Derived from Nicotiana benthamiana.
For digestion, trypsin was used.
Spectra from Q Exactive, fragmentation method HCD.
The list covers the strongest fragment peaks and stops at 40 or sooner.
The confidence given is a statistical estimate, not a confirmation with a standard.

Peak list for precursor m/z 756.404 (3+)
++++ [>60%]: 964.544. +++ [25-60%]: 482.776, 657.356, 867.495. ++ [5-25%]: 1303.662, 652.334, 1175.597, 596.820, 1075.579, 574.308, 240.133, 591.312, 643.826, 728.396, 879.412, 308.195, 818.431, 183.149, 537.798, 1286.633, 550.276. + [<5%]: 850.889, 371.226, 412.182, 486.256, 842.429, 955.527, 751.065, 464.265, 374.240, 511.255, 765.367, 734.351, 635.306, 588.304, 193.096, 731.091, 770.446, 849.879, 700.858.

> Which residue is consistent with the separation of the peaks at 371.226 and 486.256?
Gap 115.030: aspartate (D), residue mass 115.027.

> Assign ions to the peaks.
374.240 (y3 +QVK); 657.356 (y6 +PAD); 770.446 (y7 +I); 867.495 (y8 +P); 964.544 (y9 +P); 482.776 (y9++); 371.226 (b3 +KEL); 486.256 (b4 +D); 728.396 (b6 +KN); 842.429 (b7 +N); 955.527 (b8 +I); 1175.597 (b10 +GY); 588.304 (b10++); 1303.662 (b11 +Q); 652.334 (b11++); 700.858 (b12++ +P); 1075.579 (y10-NH3); 537.798 (y10-H2O++); 818.431 (y15-H2O++); 240.133 (b2-H2O); 1286.633 (b11-NH3); 643.826 (b11-NH3++); 308.195 (internal-PPI); 412.182 (internal-PADQ); 591.312 (internal-PPIPAD)

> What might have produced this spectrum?
KELDKNNIGYQPPIPADQVK [99%]